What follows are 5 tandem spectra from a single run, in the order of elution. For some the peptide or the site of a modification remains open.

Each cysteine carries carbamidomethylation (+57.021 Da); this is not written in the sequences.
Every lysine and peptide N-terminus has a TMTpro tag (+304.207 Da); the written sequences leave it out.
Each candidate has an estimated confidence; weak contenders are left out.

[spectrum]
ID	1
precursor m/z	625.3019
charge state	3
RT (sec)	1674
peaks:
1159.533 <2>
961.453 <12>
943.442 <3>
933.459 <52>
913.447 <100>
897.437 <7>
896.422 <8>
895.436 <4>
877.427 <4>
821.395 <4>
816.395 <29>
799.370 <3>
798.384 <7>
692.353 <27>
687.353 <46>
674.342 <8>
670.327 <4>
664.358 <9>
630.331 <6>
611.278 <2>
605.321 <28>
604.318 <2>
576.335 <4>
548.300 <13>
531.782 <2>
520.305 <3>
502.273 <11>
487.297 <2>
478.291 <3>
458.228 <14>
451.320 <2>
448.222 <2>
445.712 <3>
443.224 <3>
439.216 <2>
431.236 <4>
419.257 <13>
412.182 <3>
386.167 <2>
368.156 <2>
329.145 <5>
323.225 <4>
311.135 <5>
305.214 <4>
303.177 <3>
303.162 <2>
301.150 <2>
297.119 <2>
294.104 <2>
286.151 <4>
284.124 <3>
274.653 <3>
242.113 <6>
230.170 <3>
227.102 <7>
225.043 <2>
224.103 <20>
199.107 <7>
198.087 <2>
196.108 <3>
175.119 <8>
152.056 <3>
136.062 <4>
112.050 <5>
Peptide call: NEGSES(-18.01)APEGQAQQR (0.90)
Elemental formula: C69[13C]7H121N23[15N]2O30 | Precursor mass error: -2.6 ppm
Labelled peaks: {"913.447": "y8", "933.459": "a7", "687.353": "y6", "816.395": "y7", "605.321": "b3", "692.353": "b4", "419.257": "b1", "548.300": "b2", "961.453": "b7", "502.273": "y4", "664.358": "a4", "175.119": "y1", "896.422": "y8-NH3", "674.342": "b4-H2O", "199.107": "int PE-CO", "798.384": "y7-H2O", "227.102": "int PE", "630.331": "y5", "670.327": "y6-NH3", "895.436": "y8-H2O", "305.214": "whole tag", "286.151": "y2-NH3", "821.395": "b5", "431.236": "y3", "303.177": "y2", "412.182": "int PEGQ", "943.442": "b7-H2O", "520.305": "a2", "799.370": "y7-NH3", "284.124": "int PEG", "448.222": "y8-H2O 2+", "386.167": "int EGQA", "611.278": "int PEGQAQ"}

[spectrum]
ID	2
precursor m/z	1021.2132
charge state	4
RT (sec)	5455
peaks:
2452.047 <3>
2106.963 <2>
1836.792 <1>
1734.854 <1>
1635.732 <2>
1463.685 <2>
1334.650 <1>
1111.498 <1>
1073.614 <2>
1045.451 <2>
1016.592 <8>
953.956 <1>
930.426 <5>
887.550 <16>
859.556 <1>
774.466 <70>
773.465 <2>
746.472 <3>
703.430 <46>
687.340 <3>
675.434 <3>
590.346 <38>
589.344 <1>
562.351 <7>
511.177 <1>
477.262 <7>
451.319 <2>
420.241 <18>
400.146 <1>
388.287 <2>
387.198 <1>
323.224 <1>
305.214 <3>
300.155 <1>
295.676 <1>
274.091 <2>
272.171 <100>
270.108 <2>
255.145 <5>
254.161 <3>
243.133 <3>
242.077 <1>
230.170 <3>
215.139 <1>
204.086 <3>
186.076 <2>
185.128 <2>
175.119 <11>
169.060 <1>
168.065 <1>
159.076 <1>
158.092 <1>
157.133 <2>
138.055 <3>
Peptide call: N(+0.98)GILAIEGT(+79.97)GSDVDDDMSGDEKQDNESNVDPR (0.90)
Elemental formula: C150[13C]14H264N41[15N]4O71PS | Precursor mass error: -0.1 ppm
Labelled peaks: {"272.171": "y2", "774.466": "b5", "703.430": "b4", "590.346": "b3", "420.241": "b1", "887.550": "b6", "175.119": "y1", "1016.592": "b7", "477.262": "b2", "562.351": "a3", "255.145": "y2-NH3", "930.426": "y8", "746.472": "a5", "305.214": "whole tag", "675.434": "a4", "687.340": "y6", "243.133": "int IE", "2452.047": "y19-H2O", "254.161": "y2-H2O", "157.133": "int LA-CO", "2106.963": "y16-H2O", "1073.614": "b8", "1045.451": "y9", "185.128": "int LA", "158.092": "y1-NH3", "1734.854": "y12", "859.556": "a6", "953.956": "y14 2+", "215.139": "int IE-CO", "300.155": "int IEG", "387.198": "y3", "1111.498": "y17-H2O 2+"}

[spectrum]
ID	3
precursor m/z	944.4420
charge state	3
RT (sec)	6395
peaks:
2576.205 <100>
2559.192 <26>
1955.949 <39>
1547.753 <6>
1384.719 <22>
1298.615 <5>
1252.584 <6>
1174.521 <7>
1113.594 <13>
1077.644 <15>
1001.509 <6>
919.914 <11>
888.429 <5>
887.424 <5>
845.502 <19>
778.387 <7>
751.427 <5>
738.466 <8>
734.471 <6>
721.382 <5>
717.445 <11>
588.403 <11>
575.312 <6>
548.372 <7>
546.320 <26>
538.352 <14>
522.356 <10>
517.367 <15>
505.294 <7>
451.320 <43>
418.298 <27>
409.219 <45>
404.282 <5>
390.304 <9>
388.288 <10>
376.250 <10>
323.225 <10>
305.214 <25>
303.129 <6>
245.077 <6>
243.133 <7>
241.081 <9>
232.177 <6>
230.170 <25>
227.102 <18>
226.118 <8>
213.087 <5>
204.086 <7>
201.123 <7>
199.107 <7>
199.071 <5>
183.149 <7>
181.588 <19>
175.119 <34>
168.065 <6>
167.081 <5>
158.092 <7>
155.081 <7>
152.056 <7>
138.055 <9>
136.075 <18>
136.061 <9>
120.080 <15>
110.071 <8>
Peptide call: AESADS(+79.97)LGSEDRDLLYSIDAYR picked at isotope +1 (0.80) or AESADSLGS(+79.97)EDRDLLYSIDAYR picked at isotope +1 (0.10)
Labelled peaks (best match): {"409.219": "y3", "175.119": "y1", "305.214": "whole tag", "1384.719": "y11", "136.075": "Imm-Y", "1113.594": "y9", "376.250": "b1", "158.092": "y1-NH3", "778.387": "b5", "505.294": "b2", "888.429": "y7 13C", "887.424": "y7"}

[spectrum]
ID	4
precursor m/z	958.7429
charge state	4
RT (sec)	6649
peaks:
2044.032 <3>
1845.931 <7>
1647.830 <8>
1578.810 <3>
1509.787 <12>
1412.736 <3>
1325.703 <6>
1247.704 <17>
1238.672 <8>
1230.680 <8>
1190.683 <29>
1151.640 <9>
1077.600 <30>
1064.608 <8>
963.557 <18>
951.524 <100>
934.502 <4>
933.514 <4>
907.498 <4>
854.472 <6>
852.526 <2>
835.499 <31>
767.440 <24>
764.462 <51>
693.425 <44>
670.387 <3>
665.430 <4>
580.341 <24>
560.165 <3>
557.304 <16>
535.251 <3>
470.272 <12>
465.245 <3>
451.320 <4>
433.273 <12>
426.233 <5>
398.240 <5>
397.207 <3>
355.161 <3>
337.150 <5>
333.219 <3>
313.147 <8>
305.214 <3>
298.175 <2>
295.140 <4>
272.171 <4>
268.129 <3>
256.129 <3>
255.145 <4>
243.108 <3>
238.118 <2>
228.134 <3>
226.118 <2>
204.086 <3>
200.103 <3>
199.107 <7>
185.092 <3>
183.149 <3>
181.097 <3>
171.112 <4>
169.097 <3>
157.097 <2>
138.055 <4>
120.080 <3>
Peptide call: QFIAAQNLGPASGLPTPTSS(+79.97)PSSSSLPSPLSPTPR (0.70) or QFIAAQNLGPASGLPT(+79.97)PTSSPSSSSLPSPLSPTPR (0.15) or QFIAAQNLGPAS(+79.97)GLPTPTSSPSSSSLPSPLSPTPR (0.05) or QFIAAQNLGPASGLPTPTS(+79.97)SPSSSSLPSPLSPTPR (0.05)
Labelled peaks (best match): {"951.524": "y9", "764.462": "b4", "693.425": "b3", "835.499": "b5", "1077.600": "b7", "1190.683": "b8", "580.341": "b2", "767.440": "y7", "963.557": "b6", "1247.704": "b9", "557.304": "y5", "433.273": "b1", "470.272": "y4", "1509.787": "y15", "1151.640": "y11", "1230.680": "b9-NH3", "1238.672": "y12", "313.147": "int GPAS", "1064.608": "y10", "199.107": "int PT", "1325.703": "y13", "854.472": "y8", "426.233": "int PASGL", "272.171": "y2", "255.145": "y2-NH3", "665.430": "a3", "171.112": "int LG", "933.514": "y9-H2O", "934.502": "y9-NH3", "1578.810": "y16-H3PO4", "200.103": "int AQ", "256.129": "int PAS", "169.097": "int PA", "243.108": "int QN", "397.207": "int PTPT", "228.134": "int NL", "181.097": "int PT-H2O", "1412.736": "y14", "670.387": "y6", "185.092": "int PS", "305.214": "whole tag", "120.080": "Imm-F", "226.118": "int GPA", "298.175": "int SLP", "238.118": "int PAS-H2O", "157.097": "int PS-CO"}

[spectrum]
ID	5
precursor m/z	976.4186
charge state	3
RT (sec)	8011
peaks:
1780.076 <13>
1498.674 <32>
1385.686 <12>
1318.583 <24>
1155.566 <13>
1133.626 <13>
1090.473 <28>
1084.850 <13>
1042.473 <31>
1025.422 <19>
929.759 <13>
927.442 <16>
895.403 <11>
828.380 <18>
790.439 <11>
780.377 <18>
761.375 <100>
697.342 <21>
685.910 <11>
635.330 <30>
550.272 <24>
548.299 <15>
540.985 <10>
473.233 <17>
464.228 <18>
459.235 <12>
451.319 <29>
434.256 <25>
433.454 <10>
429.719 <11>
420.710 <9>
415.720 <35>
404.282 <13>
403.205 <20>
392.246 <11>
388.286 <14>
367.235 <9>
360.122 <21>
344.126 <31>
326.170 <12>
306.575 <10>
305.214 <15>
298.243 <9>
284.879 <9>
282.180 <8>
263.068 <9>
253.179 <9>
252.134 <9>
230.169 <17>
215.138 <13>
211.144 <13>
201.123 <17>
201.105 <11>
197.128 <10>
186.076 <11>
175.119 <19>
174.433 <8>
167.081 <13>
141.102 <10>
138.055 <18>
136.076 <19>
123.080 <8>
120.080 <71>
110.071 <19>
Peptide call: EGGSGS(+79.97)PSFSSPM(+15.99)DIFDMFFGGGGR picked at isotope +1 (0.85)
Elemental formula: C118[13C]7H182N29[15N]2O44PS2
Labelled peaks: {"761.375": "b6-H3PO4", "120.080": "Imm-F", "1498.674": "y14-CH4SO", "635.330": "b4", "1090.473": "y10", "434.256": "b1", "1318.583": "y12", "550.272": "y6", "360.122": "int PM(+15.99)D", "697.342": "y7", "403.205": "y5", "1025.422": "b8-H2O", "175.119": "y1", "828.380": "y8", "305.214": "whole tag", "548.299": "b3"}

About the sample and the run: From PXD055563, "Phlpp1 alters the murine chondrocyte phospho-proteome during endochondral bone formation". Sample from Mus musculus. The sample: material: chondrocytes; extract: phosphopeptide enriched (Fe-NTA); fraction: 08. Digest: trypsin. These spectra were measured on Orbitrap Fusion Lumos.